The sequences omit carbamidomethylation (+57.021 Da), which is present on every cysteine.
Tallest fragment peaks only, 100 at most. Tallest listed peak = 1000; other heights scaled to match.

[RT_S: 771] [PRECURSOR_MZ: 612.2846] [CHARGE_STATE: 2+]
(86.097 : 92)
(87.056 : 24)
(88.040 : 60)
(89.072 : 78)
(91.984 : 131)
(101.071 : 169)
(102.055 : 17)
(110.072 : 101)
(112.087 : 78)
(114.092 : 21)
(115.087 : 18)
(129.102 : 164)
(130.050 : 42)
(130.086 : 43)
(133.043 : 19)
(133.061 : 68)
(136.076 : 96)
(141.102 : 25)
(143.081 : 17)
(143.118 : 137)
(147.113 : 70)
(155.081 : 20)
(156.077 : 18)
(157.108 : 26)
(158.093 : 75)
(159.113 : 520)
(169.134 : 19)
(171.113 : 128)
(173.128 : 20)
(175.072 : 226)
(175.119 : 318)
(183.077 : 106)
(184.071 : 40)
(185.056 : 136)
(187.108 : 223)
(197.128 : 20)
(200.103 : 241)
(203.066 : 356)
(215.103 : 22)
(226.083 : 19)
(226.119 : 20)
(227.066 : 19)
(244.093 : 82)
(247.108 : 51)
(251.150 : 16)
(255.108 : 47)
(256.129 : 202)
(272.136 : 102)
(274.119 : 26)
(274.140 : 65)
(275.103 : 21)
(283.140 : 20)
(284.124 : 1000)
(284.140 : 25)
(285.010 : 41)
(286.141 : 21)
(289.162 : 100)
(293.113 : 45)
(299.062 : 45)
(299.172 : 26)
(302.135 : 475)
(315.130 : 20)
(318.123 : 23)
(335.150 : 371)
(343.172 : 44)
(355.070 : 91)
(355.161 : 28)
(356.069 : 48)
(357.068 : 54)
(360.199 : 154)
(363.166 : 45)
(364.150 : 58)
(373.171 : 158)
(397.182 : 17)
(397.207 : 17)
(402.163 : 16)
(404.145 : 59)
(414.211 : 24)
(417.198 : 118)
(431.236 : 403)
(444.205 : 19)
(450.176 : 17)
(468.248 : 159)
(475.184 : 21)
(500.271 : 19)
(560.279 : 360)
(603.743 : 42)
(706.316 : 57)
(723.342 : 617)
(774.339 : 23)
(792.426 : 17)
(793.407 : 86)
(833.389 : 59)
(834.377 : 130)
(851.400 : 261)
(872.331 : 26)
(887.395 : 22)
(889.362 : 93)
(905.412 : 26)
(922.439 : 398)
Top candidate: DSVAQYEAANR (strong)
Theoretical neutral mass: 1222.5578 Da; Precursor mass error: -2.6 ppm; Cleavages seen: 9 of 10; Neutral mass: 1222.555 Da; Stretches of unproven order: D1-S2
Peak labels: [(87.056, "immonium N"), (88.040, "a1"), (101.071, "immonium Q"), (102.055, "immonium E"), (112.087, "immonium R-NH3"), (115.087, "internal-AA-CO"), (136.076, "immonium Y"), (143.081, "internal-AA"), (143.118, "internal-VA-CO"), (157.108, "y1-H2O"), (158.093, "y1-NH3"), (159.113, "internal-SV-CO"), (171.113, "internal-VA"), (175.072, "a2"), (175.119, "y1"), (185.056, "b2-H2O"), (187.108, "internal-SV"), (200.103, "internal-AQ"), (203.066, "b2"), (272.136, "y2-NH3"), (274.140, "a3"), (275.103, "internal-YE-H2O"), (284.124, "b3-H2O"), (289.162, "y2"), (293.113, "internal-YE"), (299.172, "internal-VAQ"), (302.135, "b3"), (343.172, "y3-NH3"), (355.161, "b4-H2O"), (360.199, "y3"), (363.166, "internal-AQY"), (364.150, "internal-YEA"), (373.171, "b4"), (414.211, "y4-NH3"), (417.198, "y7-H2O++"), (431.236, "y4"), (560.279, "y5"), (706.316, "y6-NH3"), (723.342, "y6"), (833.389, "y7-H2O"), (834.377, "y7-NH3"), (851.400, "y7"), (905.412, "y8-NH3"), (922.439, "y8")]

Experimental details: Taxonomy: Vibrio anguillarum. Proteolysis was carried out with trypsin. The spectra come from Q Exactive, and fragmentation was by HCD.